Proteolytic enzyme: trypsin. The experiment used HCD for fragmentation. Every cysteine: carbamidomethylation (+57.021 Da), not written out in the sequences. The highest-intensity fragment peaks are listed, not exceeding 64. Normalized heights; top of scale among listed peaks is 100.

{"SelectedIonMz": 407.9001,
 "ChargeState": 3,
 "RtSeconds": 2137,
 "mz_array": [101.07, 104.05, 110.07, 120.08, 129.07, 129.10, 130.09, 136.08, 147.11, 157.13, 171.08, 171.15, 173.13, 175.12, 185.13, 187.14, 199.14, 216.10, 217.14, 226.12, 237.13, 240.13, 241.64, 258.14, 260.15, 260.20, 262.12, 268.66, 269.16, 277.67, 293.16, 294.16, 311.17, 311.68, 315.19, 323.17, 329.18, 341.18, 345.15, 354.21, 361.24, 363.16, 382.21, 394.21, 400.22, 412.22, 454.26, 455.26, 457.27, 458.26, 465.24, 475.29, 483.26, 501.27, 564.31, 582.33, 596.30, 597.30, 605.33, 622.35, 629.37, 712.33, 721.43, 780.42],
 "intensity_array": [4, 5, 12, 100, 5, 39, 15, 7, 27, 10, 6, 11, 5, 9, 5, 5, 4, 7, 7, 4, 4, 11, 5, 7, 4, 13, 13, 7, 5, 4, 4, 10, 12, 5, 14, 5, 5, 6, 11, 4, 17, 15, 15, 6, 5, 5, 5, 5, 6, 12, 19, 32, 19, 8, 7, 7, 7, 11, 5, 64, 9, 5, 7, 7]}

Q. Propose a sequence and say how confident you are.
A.
1. EKAATVFNTLK	confident

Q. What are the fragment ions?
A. Imm-F = 120.08; y1-H2O = 129.10; y1-NH3 = 130.09; y1 = 147.11; internal NT = 216.10; b2-H2O = 240.13; b2 = 258.14; y2 = 260.20; internal FN = 262.12; b3-H2O = 311.17; y5++ = 311.68; b3 = 329.18; internal FNT-H2O = 345.15; y3 = 361.24; internal FNT = 363.16; b4-H2O = 382.21; b4 = 400.22; y4-H2O = 457.27; y4-NH3 = 458.26; y4 = 475.29; b5-H2O = 483.26; b5 = 501.27; b6-H2O = 582.33; y5-NH3 = 605.33; y5 = 622.35; y6 = 721.43